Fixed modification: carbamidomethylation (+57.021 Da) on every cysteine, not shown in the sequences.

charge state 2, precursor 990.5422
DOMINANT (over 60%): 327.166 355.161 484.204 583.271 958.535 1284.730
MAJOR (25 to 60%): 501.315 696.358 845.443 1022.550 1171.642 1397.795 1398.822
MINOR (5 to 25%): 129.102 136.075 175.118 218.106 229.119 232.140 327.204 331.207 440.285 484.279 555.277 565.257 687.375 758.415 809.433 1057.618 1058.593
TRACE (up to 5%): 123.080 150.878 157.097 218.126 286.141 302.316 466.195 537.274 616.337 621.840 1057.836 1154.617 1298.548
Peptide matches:
- [Gln->pyro-Glu]-QSGVEVILNVISAADAVVGR - confident, 99%
Mods: cyclisation to pyroglutamate on the N-terminus
Monoisotopic mass: 1979.0688 Da
Cleavages seen: 15 of 19
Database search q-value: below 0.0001
From protein: Protein-glutamine gamma-glutamyltransferase 4 (Tgm4, Q8BZH1)
Order not shown by the fragments: Q1-V4, A16-V17
Matched peaks:
129.102: int. GV-CO
157.097: int. GV
175.118: y1
229.119: int. VE
232.140: y2
286.141: int. GVE
327.166: a4
327.204: int. LNV
331.207: y3
355.161: b4
440.285: int. VILN
466.195: b5-H2O
484.204: b5
484.279: y5-NH3
501.315: y5
555.277: a6
565.257: b6-H2O
583.271: b6
616.337: y6
687.375: y7
696.358: b7
758.415: y8
809.433: b8
845.443: y9
958.535: y10
1022.550: b10
1057.618: y11
1154.617: y12-NH3
1171.642: y12
1284.730: y13
1397.795: y14

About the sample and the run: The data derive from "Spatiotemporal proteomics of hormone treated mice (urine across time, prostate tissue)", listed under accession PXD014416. The sample was prepared from Mus musculus. Conditions of this sample: material: prostate; treatment: untreated; time: 8 weeks. Proteins were digested with trypsin. Acquisition: HCD on Q Exactive.